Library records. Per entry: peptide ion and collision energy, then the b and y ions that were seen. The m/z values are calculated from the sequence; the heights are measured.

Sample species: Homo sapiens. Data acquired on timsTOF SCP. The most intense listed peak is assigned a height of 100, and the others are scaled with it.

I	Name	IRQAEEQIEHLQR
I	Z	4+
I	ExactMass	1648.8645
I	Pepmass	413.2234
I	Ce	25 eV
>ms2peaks
270.192 36 b2
303.178 65 y2
398.251 87 b3
416.262 52 y3
462.257 100 y7++
469.288 15 b4
553.320 66 y4
591.299 42 y9++
598.331 30 b5
682.363 45 y5
795.447 34 y6
855.432 52 b7

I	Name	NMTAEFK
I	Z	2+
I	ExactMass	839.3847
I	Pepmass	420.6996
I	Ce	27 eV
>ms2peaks
246.091 5 b2
294.181 43 y2
418.175 30 b4
423.224 37 y3
494.261 90 y4
595.309 100 y5
726.349 41 y6

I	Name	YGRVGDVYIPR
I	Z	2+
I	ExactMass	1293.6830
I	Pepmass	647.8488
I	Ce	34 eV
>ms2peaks
272.172 39 y2
377.193 42 b3
385.256 35 y3
548.319 5 y4
647.388 46 y5
648.310 100 b6
747.378 36 b7
819.436 12 y7
910.442 35 b8
918.504 5 y8
1023.526 33 b9

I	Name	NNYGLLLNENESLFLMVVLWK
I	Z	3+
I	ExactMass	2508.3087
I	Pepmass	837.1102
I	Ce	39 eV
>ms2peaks
392.156 56 b3
446.276 76 y3
449.178 83 b4
545.345 100 y4
562.262 10 b5
675.346 62 b6
775.453 38 y6
788.430 83 b7
888.538 74 y7
1035.606 49 y8
1148.690 56 y9
1274.601 59 b11

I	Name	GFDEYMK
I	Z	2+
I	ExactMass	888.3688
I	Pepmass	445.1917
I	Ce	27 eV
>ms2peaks
278.153 95 y2
320.124 38 b3
441.217 63 y3
449.167 32 b4
570.259 92 y4
685.286 100 y5
832.355 21 y6

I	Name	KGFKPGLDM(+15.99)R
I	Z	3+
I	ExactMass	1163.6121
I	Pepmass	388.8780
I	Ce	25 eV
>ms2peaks
322.154 85 y2
333.192 26 b3
416.721 100 y7++
437.181 48 y3
490.255 85 y8++
518.766 94 y9++
550.265 73 y4
607.287 50 y5
704.340 71 y6

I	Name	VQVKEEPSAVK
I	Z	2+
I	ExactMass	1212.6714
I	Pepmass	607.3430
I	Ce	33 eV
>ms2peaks
228.134 80 b2
246.181 47 y2
317.218 69 y3
327.203 100 b3
404.250 45 y4
455.298 50 b4
501.303 100 y5
584.340 53 b5
630.346 75 y6
713.383 40 b6
759.388 58 y7
810.436 24 b7
887.483 53 y8
897.468 52 b8
968.505 71 b9
986.552 39 y9
1067.573 32 b10

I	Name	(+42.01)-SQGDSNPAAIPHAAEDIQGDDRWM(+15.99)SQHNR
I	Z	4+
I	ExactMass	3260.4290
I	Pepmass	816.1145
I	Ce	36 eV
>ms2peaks
315.130 52 b3
430.157 62 b4
517.189 56 b5
609.281 54 b12++
623.281 96 y9++
631.232 28 b6
709.305 83 y11++
773.334 100 y12++
799.322 43 b8
870.359 61 b9
887.390 60 y14++
983.443 91 b10
987.430 48 y16++
1022.948 74 y17++
1140.004 77 y19++
1196.546 22 y20++
1316.109 62 y23++

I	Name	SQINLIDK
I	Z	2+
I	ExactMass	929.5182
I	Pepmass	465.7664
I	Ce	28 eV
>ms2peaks
216.098 26 b2
262.140 28 y2
329.182 41 b3
375.224 61 y3
443.225 51 b4
488.308 35 y4
556.309 48 b5
602.351 67 y5
715.435 100 y6

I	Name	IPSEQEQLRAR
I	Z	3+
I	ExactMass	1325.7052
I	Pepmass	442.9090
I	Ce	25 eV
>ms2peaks
450.754 41 y7++
515.275 64 y8++
541.285 38 b9++
558.791 88 y9++
607.318 100 y10++
684.320 34 b6
1116.576 10 y9

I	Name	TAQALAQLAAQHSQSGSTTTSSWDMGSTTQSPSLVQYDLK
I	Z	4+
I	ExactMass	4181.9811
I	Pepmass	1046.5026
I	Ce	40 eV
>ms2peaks
301.151 52 b3
375.224 30 y3
485.272 57 b5
531.795 73 y9++
538.287 100 y4
556.309 51 b6
575.311 66 y10++
639.340 55 y11++
666.346 36 y5
684.367 61 b7
689.864 50 y12++
710.371 41 b14++
740.388 52 y13++
753.887 59 b15++
765.414 62 y6
782.397 39 b16++
797.452 37 b8
812.415 59 y15++
825.913 61 b17++
868.489 92 b9
876.437 38 b18++
877.935 22 y16++
878.498 26 y7
926.961 62 b19++
935.449 43 y17++
939.526 28 b10
965.530 66 y8
977.485 41 b20++
1021.001 27 b21++
1062.583 39 y9
1067.584 48 b11
1149.615 67 y10
1215.070 66 b24++
1280.590 28 b25++
1378.721 25 y12
1403.141 61 b28++
1558.709 5 y29++

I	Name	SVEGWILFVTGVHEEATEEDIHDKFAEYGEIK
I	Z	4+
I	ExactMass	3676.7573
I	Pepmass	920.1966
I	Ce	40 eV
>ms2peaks
316.150 100 b3
373.172 77 b4
559.251 83 b5
672.335 20 b6
785.419 60 b7

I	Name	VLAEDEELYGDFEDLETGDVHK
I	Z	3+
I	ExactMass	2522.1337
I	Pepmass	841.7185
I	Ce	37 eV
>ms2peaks
213.160 69 b2
284.172 41 y2
284.197 44 b3
328.672 60 y6++
383.240 24 y3
393.193 60 y7++
413.239 50 b4
498.267 64 y4
507.249 56 y9++
528.266 35 b5
555.289 46 y5
571.770 55 y10++
645.304 51 y11++
656.336 86 y6
657.309 52 b6
731.328 61 y13++
785.379 49 y7
786.352 29 b7
812.860 57 y14++
869.402 35 y15++
898.463 32 y8
899.436 78 b8
933.923 100 y16++
998.445 43 y17++
1013.490 46 y9
1055.958 37 y18++
1062.499 22 b9
1120.479 38 y19++
1142.532 26 y10
1155.998 64 y20++
1212.540 36 y21++
1234.547 20 b11
1289.601 16 y11
1461.649 32 y13